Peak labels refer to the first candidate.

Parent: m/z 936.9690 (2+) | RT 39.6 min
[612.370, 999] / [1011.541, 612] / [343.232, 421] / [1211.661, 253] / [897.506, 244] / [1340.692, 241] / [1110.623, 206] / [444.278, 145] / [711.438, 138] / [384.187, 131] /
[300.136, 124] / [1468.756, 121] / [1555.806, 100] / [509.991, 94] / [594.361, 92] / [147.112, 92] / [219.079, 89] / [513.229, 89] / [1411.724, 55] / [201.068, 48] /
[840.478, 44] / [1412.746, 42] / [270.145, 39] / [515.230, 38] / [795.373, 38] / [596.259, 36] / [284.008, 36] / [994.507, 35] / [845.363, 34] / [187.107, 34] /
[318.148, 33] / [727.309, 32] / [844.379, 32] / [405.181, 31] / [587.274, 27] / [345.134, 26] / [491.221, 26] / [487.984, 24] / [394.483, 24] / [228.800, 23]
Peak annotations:
y1 147.11
int(SV) 187.11
b2-H2O 201.07
b2 219.08
int(PAT) 270.15
b3-H2O 300.14
b3 318.15
y3 343.23
b4 405.18
y4 444.28
b6-H2O 515.23
y6-H2O 594.36
y6 612.37
y7 711.44
y8 840.48
b9-H2O 844.38
y9 897.51
y10-NH3 994.51
y10 1011.54
y11 1110.62
y12 1211.66
y13 1340.69
y14 1411.72
y15 1468.76
y16 1555.81
Proposed sequence: MSVSGAETVNGEVPATPVK
How sure: 0.99
PTMs: none
Chemical formula: C79H133N21O29S
Calculated monoisotopic mass: 1871.9299 Da
Precursor error: -3.4 ppm

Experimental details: Sample source (organism): Homo sapiens. Fragmented by HCD.